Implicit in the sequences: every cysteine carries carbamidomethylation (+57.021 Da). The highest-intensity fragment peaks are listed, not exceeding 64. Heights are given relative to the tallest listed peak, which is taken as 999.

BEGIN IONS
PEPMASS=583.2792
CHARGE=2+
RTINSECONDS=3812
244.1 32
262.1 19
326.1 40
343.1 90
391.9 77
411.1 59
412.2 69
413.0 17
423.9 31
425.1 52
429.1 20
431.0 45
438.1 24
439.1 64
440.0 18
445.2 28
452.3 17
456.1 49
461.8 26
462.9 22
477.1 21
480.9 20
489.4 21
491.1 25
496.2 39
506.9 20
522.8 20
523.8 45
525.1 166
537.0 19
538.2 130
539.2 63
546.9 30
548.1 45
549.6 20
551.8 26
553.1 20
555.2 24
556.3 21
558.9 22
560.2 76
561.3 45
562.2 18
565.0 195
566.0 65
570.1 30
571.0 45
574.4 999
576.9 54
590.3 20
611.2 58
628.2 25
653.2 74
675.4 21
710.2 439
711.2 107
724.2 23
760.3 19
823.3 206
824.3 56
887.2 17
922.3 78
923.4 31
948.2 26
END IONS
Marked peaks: 262.1 y2+, 326.1 b3-NH3+, 343.1 b3+, 425.1 y3+, 438.1 b4-H2O+, 439.1 b4-NH3+, 440.0 b4-NH3+ iso1, 456.1 b4+, 496.2 b5-NH3+, 538.2 y4+, 574.4 precursor-H2O++, 611.2 b6-NH3+, 628.2 b6+, 653.2 y5+, 710.2 y6+, 711.2 y6+ iso1, 724.2 b7-NH3+, 823.3 y7+, 824.3 y7+ iso1, 922.3 y8+, 923.4 y8+ iso1
Candidates:
* QDVLGDLM[Dioxidation]SR: strong
Calculated mass: 1164.5445 Da | Mass error: -0.5 ppm | Matched intensity: 61% | Bonds covered: 7 of 9 | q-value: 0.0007 | Protein match: Trigger factor (tig, P0A851) | Position in protein: 64-73 | Precursor neutral mass: 1164.544 Da

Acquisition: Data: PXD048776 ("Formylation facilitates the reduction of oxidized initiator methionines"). The sample was obtained from Escherichia coli. Sample conditions: method: C18 nanoLC, Orbitrap Fusion Lumos, positive mode, DDA CID. Protease used: trypsin. Which fragmentation method? CID. Expect fragment mass errors of up to 0.5 m/z.